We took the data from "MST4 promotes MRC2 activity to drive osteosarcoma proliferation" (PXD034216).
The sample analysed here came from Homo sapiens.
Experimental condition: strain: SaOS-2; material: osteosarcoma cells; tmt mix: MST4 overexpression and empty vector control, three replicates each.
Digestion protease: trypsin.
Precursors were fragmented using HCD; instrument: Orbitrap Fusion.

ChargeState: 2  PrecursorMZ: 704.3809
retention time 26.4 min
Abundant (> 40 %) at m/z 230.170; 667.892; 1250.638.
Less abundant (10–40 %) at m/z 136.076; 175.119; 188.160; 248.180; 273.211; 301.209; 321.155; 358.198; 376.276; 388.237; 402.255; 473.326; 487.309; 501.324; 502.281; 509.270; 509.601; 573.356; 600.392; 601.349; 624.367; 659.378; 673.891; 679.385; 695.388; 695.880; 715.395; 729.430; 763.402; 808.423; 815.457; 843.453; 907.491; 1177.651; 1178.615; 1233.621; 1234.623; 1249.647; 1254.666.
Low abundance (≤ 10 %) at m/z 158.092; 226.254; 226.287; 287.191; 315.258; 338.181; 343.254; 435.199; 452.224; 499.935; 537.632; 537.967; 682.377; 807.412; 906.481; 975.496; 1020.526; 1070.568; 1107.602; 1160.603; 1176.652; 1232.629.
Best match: (tmt)-GTNVNQLNYR 0.99
Mods: a TMT 6/10/11-plex tag on the N-terminus | Molecular formula: C57[13C]4H99N18[15N]O19 | Monoisotopic mass: 1406.7469 Da | Matched intensity: 37% | Backbone bonds with an ion: 9 of 9 | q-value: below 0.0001 | Source protein: Inositol polyphosphate 5-phosphatase OCRL (OCRL, Q01968) | Protein positions: 505-514 | Species: Homo sapiens | Precursor neutral mass: 1406.747 Da | Order taken from the database: none
Ions assigned: 230.170 -> cleaved tag; 502.281 -> b3; 843.453 -> b6; 175.119 -> y1; 715.395 -> b5; 601.349 -> b4; 573.356 -> a4; 1234.623 -> b9 M+1; 1233.621 -> b9; 136.076 -> immonium Y; 321.155 -> y2-NH3; 388.237 -> b2; 815.457 -> a6; 1070.568 -> b8; 338.181 -> y2; 287.191 -> b1; 807.412 -> y6; 435.199 -> y3-NH3; 452.224 -> y3; 1020.526 -> y8; 906.481 -> y7; 158.092 -> y1-NH3